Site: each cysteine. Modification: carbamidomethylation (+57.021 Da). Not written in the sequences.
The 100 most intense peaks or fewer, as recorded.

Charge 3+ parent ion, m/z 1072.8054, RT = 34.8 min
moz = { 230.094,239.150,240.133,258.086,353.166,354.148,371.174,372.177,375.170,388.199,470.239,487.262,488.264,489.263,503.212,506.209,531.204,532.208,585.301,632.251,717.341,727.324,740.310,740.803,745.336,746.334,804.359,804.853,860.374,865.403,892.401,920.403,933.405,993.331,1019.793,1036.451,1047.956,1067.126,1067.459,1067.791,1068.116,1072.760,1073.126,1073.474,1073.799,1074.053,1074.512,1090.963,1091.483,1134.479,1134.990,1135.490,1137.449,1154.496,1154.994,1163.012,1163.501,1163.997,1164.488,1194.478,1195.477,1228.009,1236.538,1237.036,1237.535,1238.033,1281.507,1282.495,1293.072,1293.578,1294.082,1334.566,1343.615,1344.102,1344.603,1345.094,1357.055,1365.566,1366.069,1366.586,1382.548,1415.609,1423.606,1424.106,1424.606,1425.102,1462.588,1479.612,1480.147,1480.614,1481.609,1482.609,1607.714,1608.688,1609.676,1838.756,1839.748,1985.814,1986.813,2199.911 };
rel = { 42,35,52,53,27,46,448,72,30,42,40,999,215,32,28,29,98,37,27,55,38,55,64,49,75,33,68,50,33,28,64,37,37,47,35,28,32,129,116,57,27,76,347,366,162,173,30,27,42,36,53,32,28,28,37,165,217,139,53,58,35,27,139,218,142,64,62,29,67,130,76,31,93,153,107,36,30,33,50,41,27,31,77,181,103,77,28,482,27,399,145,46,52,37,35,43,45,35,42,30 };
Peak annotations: y4 (487.262), y15 (1479.612), b3 (371.174), y15 iso1 (1480.614), y24^2 iso1 (1237.036), y4 iso1 (488.264), y27^2 iso1 (1424.106), y23^2 (1163.012), y15 iso2 (1481.609), y24^2 iso2 (1237.535), y24^2 (1236.538), y25^2 iso1 (1293.578), precursor-NH3^3 (1067.126), precursor-NH3^3 iso1 (1067.459), y27^2 iso2 (1424.606), b4 (531.204), y26^2 (1343.615), y27^2 (1423.606), y27^2 iso3 (1425.102), y25^2 iso2 (1294.082), b6 (745.336), b3 iso1 (372.177), y16^2 (804.359), y25^2 (1293.072), y24^2 iso3 (1238.033), y15^2 (740.310), b7 (892.401), y13 (1281.507), y12 (1194.478), precursor-NH3^3 iso2 (1067.791), b5 (632.251), b6-H2O (727.324), b2 (258.086), y22^2 iso1 (1134.990), y16 (1607.714), y16^2 iso1 (804.853), b26^2 iso1 (1366.069), y15 iso3 (1482.609), a2 (230.094), y4-NH3 (470.239), a6 (717.341), precursor^2 (1608.688), y23-NH3^2 iso1 (1154.994), b4 iso1 (532.208), y9 (920.403), y22^2 (1134.479), y12 iso1 (1195.477), b6 iso1 (746.334), b26^2 (1365.566), y4 iso2 (489.263), y22^2 iso2 (1135.490), b12-H2O (1334.566), LCT internal (375.170), b26-NH3^2 (1357.055), b9 (1036.451), y11 (1137.449), y15-NH3 (1462.588), a4 (503.212), y23-NH3^2 (1154.496), PLCTL internal (585.301), y14 (1382.548), precursor-NH3^3 iso3 (1068.116), y28^2 (1480.147), b3-H2O (353.166), y24-NH3^2 (1228.009), y21^2 (1090.963)
Candidate: CPLCTLFGSSTQEQKPTSGGCSGSSDPSQR, 0.99
Error: +0.8 ppm
Share of listed intensity explained: 70%
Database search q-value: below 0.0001
Neutral mass: 3215.394 Da
Order not fixed by the main ion series: C1-P2, S10-Q14, G20-C21, S22-D26, P27-R30

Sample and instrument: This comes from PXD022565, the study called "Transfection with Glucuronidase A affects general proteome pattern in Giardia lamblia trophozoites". Taxon: Giardia duodenalis assemblage B. Sample conditions: strain: WBC6; material: trophozoites; genotype: wild type (untransfected); medium: modified TYI-S-33. Enzymatic digestion was performed using trypsin. Fragment spectra were generated by HCD and measured on Q Exactive HF.